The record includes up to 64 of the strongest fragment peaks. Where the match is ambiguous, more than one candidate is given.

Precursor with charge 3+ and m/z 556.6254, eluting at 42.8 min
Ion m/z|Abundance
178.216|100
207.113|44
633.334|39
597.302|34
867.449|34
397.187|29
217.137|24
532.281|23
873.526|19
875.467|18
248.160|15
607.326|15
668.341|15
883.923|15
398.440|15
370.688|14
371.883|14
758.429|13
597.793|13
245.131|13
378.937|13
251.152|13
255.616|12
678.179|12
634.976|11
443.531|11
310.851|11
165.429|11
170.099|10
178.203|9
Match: LHQDLWK(gg)TQQTR - probable
Modified residues: a diglycine remnant of ubiquitin on K7
Chemical formula: C72H114N24O22
Monoisotopic mass: 1666.8540 Da
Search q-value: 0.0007
From protein: Centrosome-associated protein CEP250 (CEP250, Q9BV73)
Location: 1248-1259
Protein's organism: Homo sapiens
Neutral mass: 1666.854 Da
Order not shown by the fragments: L1-H2, Q3-L5, Q9-R12
Peaks accounted for:
- 633.334: y5
- 532.281: y4
- 875.467: y6
- 607.326: b5
- 251.152: b2

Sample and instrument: The sample originates from Homo sapiens. Sample details: strain: HEK293T; material: cells; genotype: mysterin ATPase mutant (K2426A/K2775A) overexpression; extract: K-ε-GG ubiquitin remnant peptide enrichment. enzyme=trypsin. Which instrument and fragmentation? Orbitrap Fusion Lumos and HCD.